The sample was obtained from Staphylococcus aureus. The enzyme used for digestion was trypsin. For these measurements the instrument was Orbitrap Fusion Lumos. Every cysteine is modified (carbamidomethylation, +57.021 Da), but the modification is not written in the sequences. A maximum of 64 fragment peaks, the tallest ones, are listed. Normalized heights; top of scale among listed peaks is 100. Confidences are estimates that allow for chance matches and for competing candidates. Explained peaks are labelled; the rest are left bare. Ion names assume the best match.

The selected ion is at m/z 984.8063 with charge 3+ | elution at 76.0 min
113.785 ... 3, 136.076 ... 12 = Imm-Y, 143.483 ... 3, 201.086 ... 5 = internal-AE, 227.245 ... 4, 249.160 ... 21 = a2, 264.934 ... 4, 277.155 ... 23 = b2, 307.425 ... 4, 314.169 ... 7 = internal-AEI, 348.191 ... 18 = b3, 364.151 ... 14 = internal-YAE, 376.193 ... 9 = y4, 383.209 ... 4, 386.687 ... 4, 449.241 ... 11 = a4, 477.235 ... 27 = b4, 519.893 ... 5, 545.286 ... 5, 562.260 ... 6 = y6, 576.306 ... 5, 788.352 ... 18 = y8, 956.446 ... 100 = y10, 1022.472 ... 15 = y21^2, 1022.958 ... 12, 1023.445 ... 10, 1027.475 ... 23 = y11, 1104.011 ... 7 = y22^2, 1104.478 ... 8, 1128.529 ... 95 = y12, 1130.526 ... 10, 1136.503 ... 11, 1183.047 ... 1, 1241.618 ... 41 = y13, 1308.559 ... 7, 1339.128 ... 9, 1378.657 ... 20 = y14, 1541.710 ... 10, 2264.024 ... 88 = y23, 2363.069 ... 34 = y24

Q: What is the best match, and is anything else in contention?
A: {"IYAEIVGYGTTGDAYHITAPAPEGEGGSR": 0.99}

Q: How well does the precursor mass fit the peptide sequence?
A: With a calculated m/z of 984.8052, the error comes to +1.1 ppm.

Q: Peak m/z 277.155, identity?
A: The ion observed at m/z 277.155 is b2. It represents the first 2 residues (IY), charge 1+.